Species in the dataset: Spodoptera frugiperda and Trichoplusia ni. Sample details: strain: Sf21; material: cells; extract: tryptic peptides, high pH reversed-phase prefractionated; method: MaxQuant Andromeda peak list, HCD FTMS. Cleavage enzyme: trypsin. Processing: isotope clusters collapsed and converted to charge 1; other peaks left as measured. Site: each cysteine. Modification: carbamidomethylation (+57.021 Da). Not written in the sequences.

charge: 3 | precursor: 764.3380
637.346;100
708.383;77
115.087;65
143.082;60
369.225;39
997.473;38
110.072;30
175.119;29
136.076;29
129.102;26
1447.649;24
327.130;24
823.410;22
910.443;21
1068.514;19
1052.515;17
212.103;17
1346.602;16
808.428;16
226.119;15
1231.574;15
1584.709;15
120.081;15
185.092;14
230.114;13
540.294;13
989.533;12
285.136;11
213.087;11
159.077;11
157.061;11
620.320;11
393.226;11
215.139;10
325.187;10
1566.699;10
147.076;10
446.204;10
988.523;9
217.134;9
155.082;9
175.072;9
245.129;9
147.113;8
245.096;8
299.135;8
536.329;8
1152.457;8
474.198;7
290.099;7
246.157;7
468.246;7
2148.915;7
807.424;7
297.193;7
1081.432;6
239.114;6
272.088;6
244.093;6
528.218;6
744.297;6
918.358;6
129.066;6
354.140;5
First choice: AASSGGEFHTDYASSDAPFFAR, 99%
Elemental formula: C101H139N27O35 | Calculated mass: 2289.9927 Da | Matched intensity: 71% | Bonds covered: 16 of 21 | Source protein: ubiquitinyl hydrolase 1 (LOC118277299, A0A9R0DSU6) | Position in protein: 294-315 | Precursor neutral mass: 2289.992 Da | Stretches of unproven order: S4-F8
Ions assigned:
- 110.07: imm(H)
- 115.09: a2
- 120.08: imm(F)
- 136.08: imm(Y)
- 143.08: b2
- 147.08: int. SS-CO
- 157.06: int. SS-H2O
- 159.08: int. AS
- 175.07: int. SS
- 175.12: y1
- 212.10: b3-H2O
- 217.13: int. PF-CO
- 230.11: b3
- 239.11: int. HT
- 244.09: int. GGE
- 245.13: int. PF
- 246.16: y2
- 272.09: int. SSD-H2O
- 285.14: int. FH
- 290.10: int. SSD
- 299.14: b4-H2O
- 354.14: int. HTD
- 393.23: y3
- 540.29: y4
- 620.32: y5-NH3
- 637.35: y5
- 708.38: y6
- 823.41: y7
- 910.44: y8
- 997.47: y9
- 1068.51: y10
- 1231.57: y11
- 1346.60: y12
- 1447.65: y13
- 1566.70: y14-H2O
- 1584.71: y14
- 2148.92: y20